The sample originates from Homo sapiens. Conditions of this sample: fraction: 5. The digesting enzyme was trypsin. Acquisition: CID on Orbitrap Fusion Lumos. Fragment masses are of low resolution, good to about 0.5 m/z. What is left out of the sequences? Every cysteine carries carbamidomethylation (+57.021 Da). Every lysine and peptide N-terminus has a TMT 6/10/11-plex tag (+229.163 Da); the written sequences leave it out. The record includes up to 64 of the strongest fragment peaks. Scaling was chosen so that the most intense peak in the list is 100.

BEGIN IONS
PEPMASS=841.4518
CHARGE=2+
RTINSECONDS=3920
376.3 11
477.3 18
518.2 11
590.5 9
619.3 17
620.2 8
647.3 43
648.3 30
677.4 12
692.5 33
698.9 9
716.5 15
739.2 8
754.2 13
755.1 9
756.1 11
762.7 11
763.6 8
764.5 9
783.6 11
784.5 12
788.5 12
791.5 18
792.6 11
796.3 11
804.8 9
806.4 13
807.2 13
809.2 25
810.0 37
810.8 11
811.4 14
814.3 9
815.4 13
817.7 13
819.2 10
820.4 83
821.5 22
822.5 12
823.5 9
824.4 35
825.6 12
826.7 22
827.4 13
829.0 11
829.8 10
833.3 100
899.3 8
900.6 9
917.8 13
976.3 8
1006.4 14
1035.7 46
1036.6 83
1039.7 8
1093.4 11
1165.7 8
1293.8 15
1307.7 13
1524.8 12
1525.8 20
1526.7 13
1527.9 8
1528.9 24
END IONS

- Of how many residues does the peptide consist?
  10 residues long.

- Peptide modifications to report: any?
  None to report.

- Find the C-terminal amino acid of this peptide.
  Residue: lysine (K).

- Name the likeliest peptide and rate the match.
  * CQEPFNSITK 0.99

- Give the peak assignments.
  m/z 376.3: y1
m/z 477.3: y2
m/z 590.5: y3
m/z 677.4: y4
m/z 791.5: y5
m/z 1035.7: y7
m/z 518.2: b2
m/z 647.3: b3
m/z 619.3: a3
m/z 716.5: a4
m/z 833.3: p-NH3^2
m/z 792.6: y5 isotope